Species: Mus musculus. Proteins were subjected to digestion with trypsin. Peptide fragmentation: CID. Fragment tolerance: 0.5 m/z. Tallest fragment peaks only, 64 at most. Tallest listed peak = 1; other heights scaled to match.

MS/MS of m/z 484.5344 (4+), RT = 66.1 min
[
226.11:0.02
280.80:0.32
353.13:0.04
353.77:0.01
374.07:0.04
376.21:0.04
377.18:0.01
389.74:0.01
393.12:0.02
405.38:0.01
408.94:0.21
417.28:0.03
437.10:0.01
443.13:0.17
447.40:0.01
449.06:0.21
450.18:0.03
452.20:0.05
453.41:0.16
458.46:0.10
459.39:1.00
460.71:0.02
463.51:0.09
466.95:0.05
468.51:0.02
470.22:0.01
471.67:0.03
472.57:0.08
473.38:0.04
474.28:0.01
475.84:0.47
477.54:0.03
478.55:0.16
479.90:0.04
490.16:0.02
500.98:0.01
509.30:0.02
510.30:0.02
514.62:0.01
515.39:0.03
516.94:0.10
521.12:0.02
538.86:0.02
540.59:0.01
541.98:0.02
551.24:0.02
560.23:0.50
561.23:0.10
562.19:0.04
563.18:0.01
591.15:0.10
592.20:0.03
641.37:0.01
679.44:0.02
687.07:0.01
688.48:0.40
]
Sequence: [+229.1629]-VFDPQSDK[+229.1629]PSK[+229.1629] (near certain)
Formula: C79[13C]12H146N17[15N]3O25
Precursor error: +0.2 ppm
Protein match: Actin-related protein 2/3 complex subunit 3 (Arpc3, Q9JM76)
Observed mass: 1934.108 Da
Residues whose order the peaks leave open: V1-D3, P4-Q5, P9-S10
What each peak is:
mz,ion
459.39,y4++
560.23,y3
688.48,b8++ or b4
280.80,y3++
408.94,b5++
449.06,y8+++
443.13,b6-H2O++ or y8-H2O+++
561.23,y3 isotope
591.15,b3
516.94,y5++
452.20,b6++
376.21,y1
592.20,b3 isotope
377.18,y1 isotope